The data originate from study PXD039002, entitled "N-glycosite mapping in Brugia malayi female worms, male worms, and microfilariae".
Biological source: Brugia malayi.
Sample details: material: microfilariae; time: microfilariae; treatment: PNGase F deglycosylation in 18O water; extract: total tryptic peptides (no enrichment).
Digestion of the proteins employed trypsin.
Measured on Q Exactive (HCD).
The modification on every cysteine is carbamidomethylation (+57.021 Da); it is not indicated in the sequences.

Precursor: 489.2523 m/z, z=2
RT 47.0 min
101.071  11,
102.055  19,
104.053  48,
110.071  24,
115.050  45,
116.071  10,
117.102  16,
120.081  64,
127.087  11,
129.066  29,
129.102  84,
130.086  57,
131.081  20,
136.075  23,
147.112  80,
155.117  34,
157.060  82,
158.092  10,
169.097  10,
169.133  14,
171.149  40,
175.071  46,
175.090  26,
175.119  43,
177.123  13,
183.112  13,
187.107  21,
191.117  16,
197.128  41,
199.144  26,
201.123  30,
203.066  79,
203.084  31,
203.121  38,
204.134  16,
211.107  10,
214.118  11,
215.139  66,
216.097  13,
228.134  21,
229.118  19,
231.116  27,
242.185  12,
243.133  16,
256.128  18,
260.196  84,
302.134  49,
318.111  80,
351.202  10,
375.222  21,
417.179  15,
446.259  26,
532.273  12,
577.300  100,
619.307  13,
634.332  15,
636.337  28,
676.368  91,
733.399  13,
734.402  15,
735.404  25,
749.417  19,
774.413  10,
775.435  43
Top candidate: SDVVMADLK 0.99
Modified residues: none; Matched intensity: 45%; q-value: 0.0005; Protein: Signal peptidase complex subunit 3 (bma-spcs-3, A0A0K0J036)
Assignments:
147.112,y1
260.196,y2
375.222,y3
446.259,y4
577.300,y5
676.368,y6
775.435,y7
203.066,b2
302.134,b3
129.102,y1-H2O
130.086,y1-NH3
242.185,y2-H2O
175.071,a2
318.111,int(MAD)
417.179,int(VMAD)
104.053,imm(M)